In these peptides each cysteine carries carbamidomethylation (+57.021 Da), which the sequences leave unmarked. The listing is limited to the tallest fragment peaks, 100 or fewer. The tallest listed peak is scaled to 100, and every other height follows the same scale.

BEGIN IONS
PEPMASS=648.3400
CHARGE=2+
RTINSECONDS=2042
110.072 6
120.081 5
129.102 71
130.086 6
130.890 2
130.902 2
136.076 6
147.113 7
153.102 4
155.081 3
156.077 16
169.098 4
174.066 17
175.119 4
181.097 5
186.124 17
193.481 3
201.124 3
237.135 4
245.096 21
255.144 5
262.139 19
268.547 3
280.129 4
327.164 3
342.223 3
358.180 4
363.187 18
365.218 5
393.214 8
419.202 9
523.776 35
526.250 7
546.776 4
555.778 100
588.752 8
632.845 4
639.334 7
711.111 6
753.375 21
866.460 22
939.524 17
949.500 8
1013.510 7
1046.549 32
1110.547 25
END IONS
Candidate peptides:
* GKPM(ox)INLYTDK [0.99]
PTMs: oxidation on M4
Formula: C57H94N14O18S
Backbone bonds with an ion: 8 of 10
Protein match: TATA-binding protein-associated factor 2N (TAF15, Q92804)
Neutral mass: 1294.665 Da
Residues the ladder does not order: G1-K2, P3-M4
Matched peaks:
* 555.778 = y9^2
* 129.102 = y1-H2O
* 523.776 = y9-CH4SO^2
* 1046.549 = y9-CH4SO
* 1110.547 = y9
* 866.460 = y7
* 753.375 = y6
* 245.096 = PM(ox) internal
* 262.139 = y2
* 363.187 = y3
* 186.124 = b2
* 949.500 = y8-CH4SO
* 147.113 = y1
* 526.250 = y4
* 639.334 = y5
* 136.076 = Y immonium
* 130.086 = y1-NH3
* 546.776 = y9-H2O^2
* 169.098 = b2-NH3
* 358.180 = PM(ox)I internal

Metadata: In terms of species, the sample is from Homo sapiens. The method of fragmentation was HCD.